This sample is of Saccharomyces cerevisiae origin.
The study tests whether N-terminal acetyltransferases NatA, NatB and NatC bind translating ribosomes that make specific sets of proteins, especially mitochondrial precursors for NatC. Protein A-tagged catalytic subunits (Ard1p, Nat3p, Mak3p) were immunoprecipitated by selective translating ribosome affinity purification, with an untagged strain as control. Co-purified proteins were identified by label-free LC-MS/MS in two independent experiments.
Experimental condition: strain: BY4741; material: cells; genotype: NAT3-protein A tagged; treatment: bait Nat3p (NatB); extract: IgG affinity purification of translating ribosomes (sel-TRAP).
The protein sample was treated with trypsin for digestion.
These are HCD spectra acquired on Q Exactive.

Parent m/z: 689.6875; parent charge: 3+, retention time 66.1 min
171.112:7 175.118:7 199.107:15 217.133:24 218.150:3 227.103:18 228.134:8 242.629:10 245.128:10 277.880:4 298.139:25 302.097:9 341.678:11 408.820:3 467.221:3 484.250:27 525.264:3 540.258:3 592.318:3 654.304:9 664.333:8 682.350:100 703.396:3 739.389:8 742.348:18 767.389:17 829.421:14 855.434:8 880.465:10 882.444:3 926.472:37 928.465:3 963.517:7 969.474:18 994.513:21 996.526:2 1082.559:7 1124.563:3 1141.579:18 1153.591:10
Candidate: SMAIHNIINFPFPTPPDR
Posterior probability: 99%
Modified residues: none
Formula: C95H143N25O25S
Error: -0.0 ppm
Share of listed intensity explained: 70%
Residues the ladder does not order: S1-H5, P13-T14, P15-D17
Fragment assignments:
y1 +R	175.118
y4 +PPD	484.250
y4 2+	242.629
y6 +PT	682.350
y6 2+	341.678
y7 +F	829.421
y8 +P	926.472
b5	540.258
b6 +N	654.304
b7 +I	767.389
b8 +I	880.465
b9 +N	994.513
b10 +F	1141.579
y4-NH3	467.221
b10-NH3	1124.563
a7	739.389
internal PT-CO	171.112
internal PT	199.107
internal FP-CO	217.133
internal NI	228.134
internal FP	245.128